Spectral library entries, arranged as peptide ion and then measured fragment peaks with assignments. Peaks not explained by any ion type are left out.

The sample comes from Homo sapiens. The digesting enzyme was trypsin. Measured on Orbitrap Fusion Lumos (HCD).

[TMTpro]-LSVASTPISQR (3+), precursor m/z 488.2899
175.119   11 y_1
183.149   15 internal PI-CO
211.144   4 internal PI
216.098   4 internal SQ
300.677   29 y_5++
303.177   3 y_2
305.214   4 whole tag
373.183   7 y_3-NH3
390.209   33 y_3
390.303   3 a_1
418.299   23 b_1
503.293   25 y_4
505.331   76 b_2
576.404   12 a_3
583.319   6 y_5-NH3
586.388   14 b_3-H2O
600.346   100 y_5
604.399   57 b_3
675.436   25 b_4
701.394   5 y_6
744.457   25 b_5-H2O
762.468   7 b_5
788.425   16 y_7
859.462   7 y_8
How sure: confident, 99%

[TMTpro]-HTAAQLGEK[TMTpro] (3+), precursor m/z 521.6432
110.071   4 imm H
200.103   6 internal AQ
221.640   11 b_1++
263.159   29 b_2-H2O++
272.164   35 b_2++
298.678   27 b_3-H2O++
305.214   7 whole tag
307.683   48 b_3++
334.196   7 b_4-H2O++
343.202   52 b_4++
398.225   8 b_5-H2O++
407.231   55 b_5++
414.279   5 a_1
442.274   24 b_1
451.320   41 y_1
463.773   4 b_6++
543.321   12 b_2
580.363   18 y_2
596.348   5 b_3-H2O
614.359   20 b_3
619.374   5 y_3-H2O
637.384   100 y_3
685.395   42 b_4
750.468   35 y_4
813.454   13 b_5
861.501   8 y_5-NH3
878.527   4 y_5
How sure: confident, 99%

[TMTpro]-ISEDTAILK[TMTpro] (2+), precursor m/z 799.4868
305.214   34 whole tag
390.304   34 a_1
418.299   70 b_1
451.320   100 y_1
505.331   15 b_2
564.404   78 y_2
634.374   16 b_3
677.488   34 y_3
748.526   21 y_4
749.401   54 b_4
790.482   18 parent-H2O++
849.573   50 y_5
850.448   30 b_5
893.490   10 a_6
903.475   13 b_6-H2O
921.485   77 b_6
964.601   17 y_6
1006.574   13 a_7
1034.569   89 b_7
1093.644   12 y_7
1147.652   63 b_8
1180.675   51 y_8
How sure: confident, 99%

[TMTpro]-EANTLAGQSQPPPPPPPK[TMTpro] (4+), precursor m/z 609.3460
186.087   13 internal AN
195.113   12 internal PP
257.124   8 internal AGQ
323.217   30 y_3++
371.743   36 y_4++
420.269   59 y_5++
434.257   14 b_1
451.320   21 y_1
468.796   57 y_6++
505.294   13 b_2
517.322   31 y_7++
548.373   73 y_2
565.848   34 y_8++
619.337   41 b_3
645.425   89 y_3
702.374   35 b_4-H2O
720.384   100 b_4
742.478   64 y_4
833.468   33 b_5
839.530   31 y_5
904.505   26 b_6
936.583   15 y_6
961.526   14 b_7
How sure: confident, 99%

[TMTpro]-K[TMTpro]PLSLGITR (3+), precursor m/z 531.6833
175.119   28 y_1
259.140   12 y_2-NH3
305.214   12 whole tag
369.262   50 b_1++
517.846   15 b_4++
559.356   8 y_5
602.900   43 b_6++
646.388   9 y_6
659.442   20 b_7++
856.525   100 y_8
How sure: confident, 99%

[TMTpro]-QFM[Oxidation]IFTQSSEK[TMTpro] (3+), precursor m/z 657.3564
120.081   54 imm F
230.113   11 internal TQ
231.113   7 internal FT-H2O
249.123   9 internal FT
305.214   7 whole tag
432.741   6 y_5-H2O++
433.273   35 b_1
451.320   60 y_1
562.352   7 y_2-H2O
580.342   56 b_2
580.367   12 y_2
663.379   21 b_3-CH4SO
667.395   50 y_3
727.377   100 b_3
736.416   8 y_4-H2O
754.426   67 y_4
776.463   17 b_4-CH4SO
812.466   13 a_4
840.460   71 b_4
865.459   14 y_5-NH3
882.485   14 y_5
923.530   9 b_5-CH4SO
965.522   5 y_6-H2O
983.532   23 y_6
987.528   20 b_5
1070.565   6 b_6-H2O
1088.577   8 b_6
How sure: confident, 99%